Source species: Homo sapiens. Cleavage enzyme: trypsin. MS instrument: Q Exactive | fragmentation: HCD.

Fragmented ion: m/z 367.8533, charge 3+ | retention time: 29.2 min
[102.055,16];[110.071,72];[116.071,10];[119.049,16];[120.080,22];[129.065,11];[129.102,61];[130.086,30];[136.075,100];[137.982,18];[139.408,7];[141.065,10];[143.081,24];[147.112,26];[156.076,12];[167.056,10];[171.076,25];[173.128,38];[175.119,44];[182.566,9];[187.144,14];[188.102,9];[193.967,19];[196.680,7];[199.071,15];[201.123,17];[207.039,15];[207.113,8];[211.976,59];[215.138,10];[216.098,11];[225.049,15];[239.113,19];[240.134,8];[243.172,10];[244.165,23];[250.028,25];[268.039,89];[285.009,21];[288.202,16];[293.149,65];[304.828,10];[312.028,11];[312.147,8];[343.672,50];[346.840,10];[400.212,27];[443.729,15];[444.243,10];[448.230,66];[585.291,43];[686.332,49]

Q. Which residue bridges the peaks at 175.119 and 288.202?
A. The interval measures 113.083 and matches leucine or isoleucine (L/I), residue mass 113.084.

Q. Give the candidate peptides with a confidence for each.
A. NTSITHC[Carbamidomethyl]LR (confidence 0.99)

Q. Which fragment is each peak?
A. 110.071 -> Imm-H, 175.119 -> y1, 188.102 -> a2, 199.071 -> b2-NH3, 216.098 -> b2, 288.202 -> y2, 293.149 -> y4++, 343.672 -> y5++, 400.212 -> y6++, 443.729 -> y7++, 448.230 -> y3, 585.291 -> y4, 686.332 -> y5

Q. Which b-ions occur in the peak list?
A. b2.

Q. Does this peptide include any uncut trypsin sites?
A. No missed cleavages.

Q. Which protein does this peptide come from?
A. Ubiquitin carboxyl-terminal hydrolase 12 (USP12, O75317), residues 209 to 217 (not unique: other genes encoding it, 1).